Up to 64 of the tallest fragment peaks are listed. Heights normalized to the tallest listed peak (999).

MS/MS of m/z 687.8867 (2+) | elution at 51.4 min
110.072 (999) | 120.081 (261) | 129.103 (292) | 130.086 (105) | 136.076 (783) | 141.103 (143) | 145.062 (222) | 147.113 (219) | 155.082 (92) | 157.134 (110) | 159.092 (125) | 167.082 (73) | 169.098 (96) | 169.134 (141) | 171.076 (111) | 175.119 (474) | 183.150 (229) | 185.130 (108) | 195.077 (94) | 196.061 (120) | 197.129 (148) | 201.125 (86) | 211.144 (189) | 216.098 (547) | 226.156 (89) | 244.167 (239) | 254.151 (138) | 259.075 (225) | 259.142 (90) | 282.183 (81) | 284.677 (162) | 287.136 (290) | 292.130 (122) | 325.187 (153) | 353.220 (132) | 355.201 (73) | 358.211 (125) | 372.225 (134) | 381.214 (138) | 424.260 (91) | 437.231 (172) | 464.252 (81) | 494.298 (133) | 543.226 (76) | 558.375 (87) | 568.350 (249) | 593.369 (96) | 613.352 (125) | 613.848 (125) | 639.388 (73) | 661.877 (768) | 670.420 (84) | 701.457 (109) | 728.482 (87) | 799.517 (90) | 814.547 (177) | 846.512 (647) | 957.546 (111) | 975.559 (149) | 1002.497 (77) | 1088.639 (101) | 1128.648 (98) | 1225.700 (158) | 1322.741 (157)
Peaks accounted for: y_1 +K = 147.113, y_3 +SF = 381.214, y_4 +L = 494.298, y_5 +V = 593.369, y_8 +PGV = 846.512, y_9 +E = 975.559, y_10 +L = 1088.639, b_2 +SG = 145.062, b_3 +A = 216.098, b_4 +A = 287.136, y_1-H2O = 129.103, y_1-NH3 = 130.086, y_9-H2O = 957.546, a_4 = 259.142, int. PGV = 254.151, int. PGVV = 353.220, imm(F) = 120.081
Assignment: SGAALEPGVVLSFK
Confidence: 99%
Modifications: none
Calculated monoisotopic mass: 1373.7555 Da
Error: +2.5 ppm
Bonds covered: 9 of 13
Measured neutral mass: 1373.759 Da
Stretches of unproven order: S1-G2, P7-V9, S12-F13
Likely co-fragmented peptide: LGYGAYIPPAEEAAVAALKR, 3+, precursor 687.38. Ions: y_1 = 175.119, y_5 = 558.375, y_7 = 728.482, y_8 = 799.517, y_11 = 1128.648, y_12 = 1225.700, y_13 = 1322.741

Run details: The proteins were cleaved with trypsin. Fragmented by HCD.